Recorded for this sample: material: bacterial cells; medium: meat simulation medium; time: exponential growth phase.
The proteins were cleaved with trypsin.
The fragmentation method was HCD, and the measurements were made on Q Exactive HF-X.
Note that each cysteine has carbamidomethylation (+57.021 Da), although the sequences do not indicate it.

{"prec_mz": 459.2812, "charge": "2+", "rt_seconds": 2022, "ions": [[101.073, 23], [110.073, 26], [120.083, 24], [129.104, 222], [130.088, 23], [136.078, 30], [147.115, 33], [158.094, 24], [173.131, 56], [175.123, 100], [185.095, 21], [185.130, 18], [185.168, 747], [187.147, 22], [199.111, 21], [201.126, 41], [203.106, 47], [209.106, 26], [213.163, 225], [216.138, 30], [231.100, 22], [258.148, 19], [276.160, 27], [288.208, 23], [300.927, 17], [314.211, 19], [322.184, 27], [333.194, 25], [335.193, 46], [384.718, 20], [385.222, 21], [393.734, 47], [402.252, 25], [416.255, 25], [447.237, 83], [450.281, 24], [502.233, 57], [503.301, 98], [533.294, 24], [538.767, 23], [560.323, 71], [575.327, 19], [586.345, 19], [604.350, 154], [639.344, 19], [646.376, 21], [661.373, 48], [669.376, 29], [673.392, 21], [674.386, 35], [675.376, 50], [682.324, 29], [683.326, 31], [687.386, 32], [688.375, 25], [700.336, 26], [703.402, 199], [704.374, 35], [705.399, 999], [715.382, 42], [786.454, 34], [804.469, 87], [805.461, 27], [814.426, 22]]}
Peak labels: 158.09 [y(1)-NH3], 173.13 [int. VT-CO], 175.12 [y(1)], 185.10 [int. TT-H2O], 185.17 [a(2)], 201.13 [int. VT], 203.11 [int. TT], 213.16 [b(2)], 288.21 [y(2)], 314.21 [b(3)], 385.22 [y(3)-NH3], 393.73 [y(7)-H2O++], 402.25 [y(3)], 450.28 [parent-H2O++], 503.30 [y(4)], 586.35 [y(5)-H2O], 604.35 [y(5)], 687.39 [y(6)-H2O], 688.38 [y(6)-NH3], 705.40 [y(6)], 786.45 [y(7)-H2O], 804.47 [y(7)]
Hits:
1. LVTTTNLR (confidence 99%)
Mods: none; Molecular formula: C39H72N12O13; Monoisotopic mass: 916.5342 Da; Precursor error: +14.9 ppm; Intensity explained: 64%; Protein: DNA repair protein RecN (recN, A0A2X0RGG1); Taxon: Brochothrix thermosphacta; Precursor neutral mass: 916.548 Da
Probable second peptide in the scan: ERTDPTLLNASR, 3+, precursor 458.25. Ions: 333.19 [y(3)], 447.24 [y(4)], 502.23 [b(4)], 560.32 [y(5)], 700.34 [b(6)]